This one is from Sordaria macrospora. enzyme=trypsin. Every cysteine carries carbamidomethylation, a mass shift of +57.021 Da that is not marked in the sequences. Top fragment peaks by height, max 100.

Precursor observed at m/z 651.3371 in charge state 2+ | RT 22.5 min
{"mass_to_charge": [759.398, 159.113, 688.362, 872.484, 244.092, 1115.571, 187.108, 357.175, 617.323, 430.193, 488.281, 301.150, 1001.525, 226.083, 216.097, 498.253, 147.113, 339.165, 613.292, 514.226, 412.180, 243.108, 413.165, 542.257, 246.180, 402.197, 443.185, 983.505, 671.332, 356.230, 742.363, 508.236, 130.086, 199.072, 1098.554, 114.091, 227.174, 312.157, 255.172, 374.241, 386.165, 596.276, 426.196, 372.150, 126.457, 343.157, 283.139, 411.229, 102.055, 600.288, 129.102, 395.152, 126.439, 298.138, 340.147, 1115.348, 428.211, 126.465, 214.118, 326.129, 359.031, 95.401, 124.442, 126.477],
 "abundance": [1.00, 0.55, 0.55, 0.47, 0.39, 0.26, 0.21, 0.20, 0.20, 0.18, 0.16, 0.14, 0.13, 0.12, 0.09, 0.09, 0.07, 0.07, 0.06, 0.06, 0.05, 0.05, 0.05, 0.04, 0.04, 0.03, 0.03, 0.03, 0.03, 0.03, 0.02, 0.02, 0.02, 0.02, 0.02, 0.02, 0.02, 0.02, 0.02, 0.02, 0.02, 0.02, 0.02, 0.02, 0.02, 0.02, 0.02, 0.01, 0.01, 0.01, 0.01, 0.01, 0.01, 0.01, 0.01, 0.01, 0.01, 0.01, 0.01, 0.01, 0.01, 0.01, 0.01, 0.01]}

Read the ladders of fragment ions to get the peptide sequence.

The uncharged mass of the precursor at m/z 651.3371 (2+) is 1300.660 Da.

y ions read from the C-terminal end; the starting point is water plus a proton (19.018):
y1 147.113: +128.095 = K
y2 246.180: +99.067 = V
y3 374.241: +128.061 = Q
y4 488.281: +114.040 = N
y5 617.323: +129.042 = E
y6 688.362: +71.039 = A
y7 759.398: +71.036 = A
y8 872.484: +113.086 = L/I
y9 1001.525: +129.041 = E
y10 1115.571: +114.046 = N
Between the last y ion and the whole peptide (MH+): 186.10 = possibly W, or S + V

b ladder, starting at 1.007 for a proton, read from the N-terminus:
b2 187.108: +186.101 = possibly S + V
b3 301.150: +114.042 = N
b4 430.193: +129.043 = E

What the steps support is (186.101 Da)NELAAENQVK; they leave the rest open. L = Leu or Ile.

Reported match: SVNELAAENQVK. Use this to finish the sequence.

186.101: SV, 186.100 by calculation
Whole peptide: calculated 1300.662 Da, measured 1300.660.

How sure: very strong
Explained peaks: immonium E 102.055 | y1-H2O 129.102 | y1-NH3 130.086 | y1 147.113 | a2 159.113 | b2 187.108 | VN internal 214.118 | NE-CO internal 216.097 | NE-H2O internal 226.083 | NQ internal 243.108 | NE internal 244.092 | y2 246.180 | b3-H2O 283.139 | b3 301.150 | NEL-H2O internal 339.165 | y3-H2O 356.230 | NEL internal 357.175 | ENQ internal 372.150 | y3 374.241 | AAEN internal 386.165 | a4 402.197 | b4-H2O 412.180 | b4-NH3 413.165 | NELA internal 428.211 | b4 430.193 | AENQ internal 443.185 | y4 488.281 | y5 617.323 | y6-NH3 671.332 | y6 688.362 | y7 759.398 | y8 872.484 | y9 1001.525 | y10 1115.571